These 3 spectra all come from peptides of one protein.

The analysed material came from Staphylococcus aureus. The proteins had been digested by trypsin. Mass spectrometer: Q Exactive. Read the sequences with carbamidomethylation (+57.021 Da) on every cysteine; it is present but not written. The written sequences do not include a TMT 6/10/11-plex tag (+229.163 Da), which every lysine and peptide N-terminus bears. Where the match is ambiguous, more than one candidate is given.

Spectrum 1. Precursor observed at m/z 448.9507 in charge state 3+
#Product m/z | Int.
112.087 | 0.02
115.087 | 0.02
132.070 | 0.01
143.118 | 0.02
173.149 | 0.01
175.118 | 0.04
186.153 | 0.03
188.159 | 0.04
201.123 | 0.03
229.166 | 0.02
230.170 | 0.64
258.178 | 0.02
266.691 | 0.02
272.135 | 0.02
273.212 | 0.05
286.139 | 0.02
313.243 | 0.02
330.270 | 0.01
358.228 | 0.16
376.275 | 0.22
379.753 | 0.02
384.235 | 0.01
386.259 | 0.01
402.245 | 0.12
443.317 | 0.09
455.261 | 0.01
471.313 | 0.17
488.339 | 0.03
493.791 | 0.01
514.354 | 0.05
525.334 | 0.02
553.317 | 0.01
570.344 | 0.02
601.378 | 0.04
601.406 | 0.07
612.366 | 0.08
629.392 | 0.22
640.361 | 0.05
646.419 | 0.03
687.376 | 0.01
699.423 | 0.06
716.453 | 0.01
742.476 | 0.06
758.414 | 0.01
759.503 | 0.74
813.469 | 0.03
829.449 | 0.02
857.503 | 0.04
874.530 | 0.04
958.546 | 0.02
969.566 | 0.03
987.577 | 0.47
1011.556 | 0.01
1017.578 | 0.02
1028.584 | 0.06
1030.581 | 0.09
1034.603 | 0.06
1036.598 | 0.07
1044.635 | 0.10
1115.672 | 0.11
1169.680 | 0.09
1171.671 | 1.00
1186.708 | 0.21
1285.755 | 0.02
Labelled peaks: y_1 +K at 376.275, y_2++ +R at 266.691, y_3 +N at 646.419, y_4 +I at 759.503, y_5 +D at 874.530, y_7 +GI at 1044.635, b_2 +AG at 358.228, b_3 +I at 471.313, b_5 +DI at 699.423, b_6 +N at 813.469, b_7 +R at 969.566, y_2-NH3++ at 258.178, y_3-NH3 at 629.392, y_4-NH3 at 742.476, y_5-NH3 at 857.503, a_1 at 273.212, a_3 at 443.317, GID internal at 286.139, INR internal at 384.235, immonium R-NH3 at 112.087, intact tag at 230.170
Candidates:
1) AGIDINRK 0.99

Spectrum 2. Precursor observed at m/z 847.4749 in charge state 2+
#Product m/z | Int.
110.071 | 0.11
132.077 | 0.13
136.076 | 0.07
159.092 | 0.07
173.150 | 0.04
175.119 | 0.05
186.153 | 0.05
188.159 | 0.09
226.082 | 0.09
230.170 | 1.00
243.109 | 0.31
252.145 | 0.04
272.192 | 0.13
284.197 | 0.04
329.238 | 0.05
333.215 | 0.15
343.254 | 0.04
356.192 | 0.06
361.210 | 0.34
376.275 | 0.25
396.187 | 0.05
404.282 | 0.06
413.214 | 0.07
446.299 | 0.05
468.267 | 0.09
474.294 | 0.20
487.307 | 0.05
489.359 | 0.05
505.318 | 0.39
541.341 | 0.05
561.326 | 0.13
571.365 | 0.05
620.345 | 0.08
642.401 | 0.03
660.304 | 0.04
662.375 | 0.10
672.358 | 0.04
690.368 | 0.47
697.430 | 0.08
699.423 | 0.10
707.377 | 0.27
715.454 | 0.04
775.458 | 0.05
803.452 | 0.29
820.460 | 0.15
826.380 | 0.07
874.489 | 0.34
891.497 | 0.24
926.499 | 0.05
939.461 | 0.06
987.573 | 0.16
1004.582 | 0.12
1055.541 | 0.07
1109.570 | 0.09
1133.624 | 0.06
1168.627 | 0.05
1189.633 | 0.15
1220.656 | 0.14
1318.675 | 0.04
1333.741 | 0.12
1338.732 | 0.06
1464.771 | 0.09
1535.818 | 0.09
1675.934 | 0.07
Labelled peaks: y_1 +K at 376.275, y_2 +E at 505.318, y_3 +D at 620.345, y_4 +S at 707.377, y_5 +I at 820.460, y_6 +A at 891.497, y_7 +I at 1004.582, y_8 +E at 1133.624, y_9 +S at 1220.656, y_10 +L at 1333.741, b_1 +M at 361.210, b_2 +L at 474.294, b_3 +S at 561.326, b_4 +E at 690.368, b_5 +I at 803.452, b_6 +A at 874.489, b_7 +I at 987.573, b_9 +SD at 1189.633, b_10 +E at 1318.675, y_2-H2O at 487.307, b_4-H2O at 672.358, a_1 at 333.215, a_2 at 446.299, a_4 at 662.375, a_5 at 775.458, intact tag at 230.170
Candidates:
1) MLSEIAISDEK 0.99

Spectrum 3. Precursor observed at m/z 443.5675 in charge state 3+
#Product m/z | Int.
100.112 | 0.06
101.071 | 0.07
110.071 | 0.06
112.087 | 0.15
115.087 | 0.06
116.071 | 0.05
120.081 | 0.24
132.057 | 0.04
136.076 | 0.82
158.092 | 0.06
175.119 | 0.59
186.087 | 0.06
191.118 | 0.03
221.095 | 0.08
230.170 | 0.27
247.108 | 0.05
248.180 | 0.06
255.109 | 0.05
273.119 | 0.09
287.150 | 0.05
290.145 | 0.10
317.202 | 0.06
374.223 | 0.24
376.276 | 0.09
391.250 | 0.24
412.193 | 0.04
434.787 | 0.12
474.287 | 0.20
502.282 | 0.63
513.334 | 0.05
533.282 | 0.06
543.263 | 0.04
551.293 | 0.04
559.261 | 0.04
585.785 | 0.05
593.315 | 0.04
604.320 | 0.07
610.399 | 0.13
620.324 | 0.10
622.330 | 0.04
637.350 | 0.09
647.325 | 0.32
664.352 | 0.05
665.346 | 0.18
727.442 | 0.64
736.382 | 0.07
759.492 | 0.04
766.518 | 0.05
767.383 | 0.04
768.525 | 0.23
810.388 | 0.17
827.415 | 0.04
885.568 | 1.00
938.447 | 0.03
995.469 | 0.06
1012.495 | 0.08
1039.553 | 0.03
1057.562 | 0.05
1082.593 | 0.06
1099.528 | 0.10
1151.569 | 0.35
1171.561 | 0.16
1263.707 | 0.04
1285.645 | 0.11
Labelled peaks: y_1 +R at 175.119, y_2 +D at 290.145, y_4 +FR at 593.315, y_5 +A at 664.352, y_6 +Y at 827.415, y_8 +GQ at 1012.495, b_1 +S at 317.202, b_2 +G at 374.223, b_3 +Q at 502.282, b_4 +Y at 665.346, b_5 +A at 736.382, b_7 +FR at 1039.553, y_1-NH3 at 158.092, y_2-NH3 at 273.119, y_6-NH3 at 810.388, y_7-NH3 at 938.447, y_8-NH3 at 995.469, a_3 at 474.287, a_4 at 637.350, GQ internal at 186.087, immonium Q at 101.071, immonium R-NH3 at 112.087, immonium F at 120.081, immonium Y at 136.076, intact tag at 230.170
Candidates:
1) SGQYAFRDR 0.99

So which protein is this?
Large ribosomal subunit protein bL20 (rplT, P66107).

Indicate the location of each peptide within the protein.
SGQYAFRDR (42-50), AGIDINRK (86-93), MLSEIAISDEK (94-104).

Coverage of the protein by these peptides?
28 of 118 amino acid residues (24%).